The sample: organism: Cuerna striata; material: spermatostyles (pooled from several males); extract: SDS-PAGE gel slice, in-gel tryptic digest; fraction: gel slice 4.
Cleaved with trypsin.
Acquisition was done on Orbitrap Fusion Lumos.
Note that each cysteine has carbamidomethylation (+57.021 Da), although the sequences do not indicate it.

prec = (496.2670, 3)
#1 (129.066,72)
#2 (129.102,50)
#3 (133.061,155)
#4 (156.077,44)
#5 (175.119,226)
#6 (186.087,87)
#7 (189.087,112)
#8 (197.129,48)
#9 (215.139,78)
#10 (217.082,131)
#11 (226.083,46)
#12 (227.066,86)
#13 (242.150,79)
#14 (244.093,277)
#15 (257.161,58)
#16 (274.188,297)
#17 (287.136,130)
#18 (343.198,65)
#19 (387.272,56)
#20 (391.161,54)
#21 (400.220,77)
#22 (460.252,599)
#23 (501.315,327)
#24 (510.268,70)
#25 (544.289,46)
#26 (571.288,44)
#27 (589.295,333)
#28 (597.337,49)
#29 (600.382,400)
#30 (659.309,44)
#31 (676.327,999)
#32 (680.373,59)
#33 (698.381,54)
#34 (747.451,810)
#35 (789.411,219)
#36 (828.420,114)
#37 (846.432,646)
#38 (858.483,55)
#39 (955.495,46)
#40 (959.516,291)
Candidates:
1) GALTGQLGLSEGEVR, 0.99
PTMs: none
Formula: C62H107N19O23
Mass error: +0.3 ppm
Matched intensity: 66%
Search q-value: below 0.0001
Residues whose order the peaks leave open: G1-A2, G12-E13
Peak labels: [(175.119, "y1"), (274.188, "y2"), (460.252, "y4"), (589.295, "y5"), (676.327, "y6"), (789.411, "y7"), (846.432, "y8"), (959.516, "y9"), (544.289, "y10++"), (129.066, "b2"), (242.150, "b3"), (343.198, "b4"), (400.220, "b5"), (698.381, "b8"), (257.161, "y2-NH3"), (571.288, "y5-H2O"), (828.420, "y8-H2O"), (510.268, "b6-H2O"), (680.373, "b8-H2O"), (186.087, "GQ internal"), (189.087, "SE-CO internal"), (197.129, "LT-H2O internal"), (215.139, "LT internal"), (217.082, "SE internal"), (287.136, "TGQ internal")]